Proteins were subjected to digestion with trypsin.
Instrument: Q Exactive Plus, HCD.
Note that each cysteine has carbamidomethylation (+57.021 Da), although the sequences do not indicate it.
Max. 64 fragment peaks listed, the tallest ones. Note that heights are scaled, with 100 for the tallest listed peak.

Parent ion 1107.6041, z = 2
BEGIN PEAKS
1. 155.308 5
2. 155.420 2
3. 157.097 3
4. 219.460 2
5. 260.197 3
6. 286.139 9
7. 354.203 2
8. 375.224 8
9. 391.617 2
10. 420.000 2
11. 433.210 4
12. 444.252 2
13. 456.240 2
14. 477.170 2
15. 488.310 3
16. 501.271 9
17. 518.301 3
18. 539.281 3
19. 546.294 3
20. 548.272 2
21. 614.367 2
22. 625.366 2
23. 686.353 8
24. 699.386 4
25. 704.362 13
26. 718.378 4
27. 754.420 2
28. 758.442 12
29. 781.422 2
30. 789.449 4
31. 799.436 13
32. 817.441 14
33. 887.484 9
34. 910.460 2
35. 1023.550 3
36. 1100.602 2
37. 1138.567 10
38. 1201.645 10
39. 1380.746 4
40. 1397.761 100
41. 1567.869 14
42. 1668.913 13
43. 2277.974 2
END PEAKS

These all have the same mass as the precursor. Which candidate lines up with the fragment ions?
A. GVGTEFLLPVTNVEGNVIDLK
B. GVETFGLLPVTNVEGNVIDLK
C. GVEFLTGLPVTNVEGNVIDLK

C, that is, GVEFLTGLPVTNVEGNVIDLK. Match counts for b and y ions: 12 for A, 13 for B and 17 for C.

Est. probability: 99%
Peak identities: 260.197 (y2), 375.224 (y3), 488.310 (y4), 758.442 (y7), 887.484 (y8), 1100.602 (y10), 1201.645 (y11), 1397.761 (y13), 699.386 (y13 2+), 1567.869 (y15), 1668.913 (y16), 157.097 (b2), 286.139 (b3), 433.210 (b4), 546.294 (b5), 704.362 (b7), 817.441 (b8), 1380.746 (y13-NH3), 686.353 (b7-H2O), 799.436 (b8-H2O), 518.301 (a5), 789.449 (a8)